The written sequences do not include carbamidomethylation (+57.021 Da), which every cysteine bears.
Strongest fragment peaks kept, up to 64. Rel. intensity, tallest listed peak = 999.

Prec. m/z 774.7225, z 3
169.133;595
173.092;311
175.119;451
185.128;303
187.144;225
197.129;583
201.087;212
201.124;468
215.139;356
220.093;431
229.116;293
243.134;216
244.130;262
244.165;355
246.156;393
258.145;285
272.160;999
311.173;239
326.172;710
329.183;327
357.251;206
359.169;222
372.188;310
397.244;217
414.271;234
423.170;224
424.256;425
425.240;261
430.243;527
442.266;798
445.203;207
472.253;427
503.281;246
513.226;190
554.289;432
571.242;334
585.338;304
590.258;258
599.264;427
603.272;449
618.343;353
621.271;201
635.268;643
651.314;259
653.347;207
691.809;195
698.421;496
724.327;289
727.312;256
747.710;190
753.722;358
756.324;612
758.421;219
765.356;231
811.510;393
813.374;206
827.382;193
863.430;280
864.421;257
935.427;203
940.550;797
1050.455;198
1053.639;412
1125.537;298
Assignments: {"175.119": "y1", "246.156": "y2", "472.253": "y4", "585.338": "y5", "698.421": "y6", "811.510": "y7", "940.550": "y8", "1053.639": "y9", "201.087": "b2", "571.242": "b10^2", "635.268": "b11^2", "691.809": "b12^2", "756.324": "b13^2", "397.244": "y7-H2O^2", "173.092": "a2"}
ID: EAERGEM[+15.9949]HGQQIEIILPEAR (very strong, 99%)
Modifications: oxidation on M7; Chemical formula: C97H160N30O34S; Theoretical neutral mass: 2321.1434 Da; Precursor mass error: +1.0 ppm; Share of listed intensity explained: 28%; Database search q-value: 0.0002; Protein: ABC transporter ced-7 (ced-7, P34358); Position in protein: 801-820; Precursor neutral mass: 2321.146 Da

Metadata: Species in the dataset: Caenorhabditis elegans and Homo sapiens. Digestion was done with trypsin. The peptide ions were fragmented by HCD; the mass spectrometer was Q Exactive HF.